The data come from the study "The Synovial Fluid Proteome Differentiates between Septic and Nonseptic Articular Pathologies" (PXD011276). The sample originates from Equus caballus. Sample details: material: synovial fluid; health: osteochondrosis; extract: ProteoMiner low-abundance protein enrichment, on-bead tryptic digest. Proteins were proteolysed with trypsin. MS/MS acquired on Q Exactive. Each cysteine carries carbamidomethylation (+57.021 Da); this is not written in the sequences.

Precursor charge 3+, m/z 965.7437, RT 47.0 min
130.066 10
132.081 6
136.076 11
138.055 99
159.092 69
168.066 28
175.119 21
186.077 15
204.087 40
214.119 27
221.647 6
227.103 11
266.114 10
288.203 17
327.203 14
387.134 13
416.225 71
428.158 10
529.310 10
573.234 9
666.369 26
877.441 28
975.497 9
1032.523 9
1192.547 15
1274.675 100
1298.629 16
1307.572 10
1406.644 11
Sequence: DGSWDQPMPECSVVDCGPPDHLPSGR
Match confidence: 90%
Other possibilities: none
Modified residues: only the fixed ones
Calculated mass: 2894.2058 Da
Precursor mass error: +1.2 ppm
Bond coverage: 9 of 25
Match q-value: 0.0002
Protein: Complement C1s subcomponent (MASP2, F6YAM5)
Taxon: Equus caballus
Observed mass: 2894.209 Da
Residues whose order the peaks leave open: D1-V13, P18-D20, P23-G25
Fragment assignments:
416.225	y4
159.092	immonium W
666.369	y6
175.119	y1
1192.547	y11
387.134	internal PEC
1406.644	y13
1307.572	y12
529.310	y5
428.158	b4-H2O
573.234	internal PECSV
1032.523	y10
975.497	y9